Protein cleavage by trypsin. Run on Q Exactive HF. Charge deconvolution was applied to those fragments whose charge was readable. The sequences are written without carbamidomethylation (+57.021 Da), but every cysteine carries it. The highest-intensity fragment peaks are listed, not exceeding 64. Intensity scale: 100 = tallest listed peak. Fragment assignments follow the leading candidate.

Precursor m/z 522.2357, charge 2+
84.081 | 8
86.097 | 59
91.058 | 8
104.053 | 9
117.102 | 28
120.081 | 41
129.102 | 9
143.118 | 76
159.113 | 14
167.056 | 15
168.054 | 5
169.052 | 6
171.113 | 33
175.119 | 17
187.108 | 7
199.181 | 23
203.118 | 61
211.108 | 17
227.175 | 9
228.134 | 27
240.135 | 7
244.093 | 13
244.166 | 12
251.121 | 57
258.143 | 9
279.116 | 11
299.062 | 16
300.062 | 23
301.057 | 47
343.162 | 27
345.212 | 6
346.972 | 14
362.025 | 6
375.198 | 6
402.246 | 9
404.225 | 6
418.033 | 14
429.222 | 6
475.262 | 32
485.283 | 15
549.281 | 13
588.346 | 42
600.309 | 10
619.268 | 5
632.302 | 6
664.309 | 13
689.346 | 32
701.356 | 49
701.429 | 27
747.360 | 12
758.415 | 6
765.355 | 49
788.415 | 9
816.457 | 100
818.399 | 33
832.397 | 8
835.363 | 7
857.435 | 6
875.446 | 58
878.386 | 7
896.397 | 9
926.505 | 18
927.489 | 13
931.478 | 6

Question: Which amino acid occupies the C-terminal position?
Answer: It is arginine (R).

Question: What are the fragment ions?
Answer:
175.119 y1 +R
402.246 y4 +GGL
549.281 y5 +M(ox)
664.309 y6 +D
765.355 y7 +T
896.397 y8 +M
279.116 b2 +FM
485.283 y5-CH4SO
600.309 y6-CH4SO
701.356 y7-CH4SO
832.397 y8-CH4SO
878.386 y8-H2O
251.121 a2
228.134 internal GGL
86.097 imm(L/I)
104.053 imm(M)
120.081 imm(F)

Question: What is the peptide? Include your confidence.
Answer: FMTDM(ox)GGLR
Confidence: firm

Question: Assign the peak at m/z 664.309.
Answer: What appears at m/z 664.309 is y6, namely the last 6 residues (DMGGLR), charge 1+.

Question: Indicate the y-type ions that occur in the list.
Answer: y1, y4, y5, y6, y7 and y8.

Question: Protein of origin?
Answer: NADH-quinone oxidoreductase subunit L (nuoL, A0A060HJE3), residues 404 to 412.

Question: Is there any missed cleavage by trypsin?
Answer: No, none.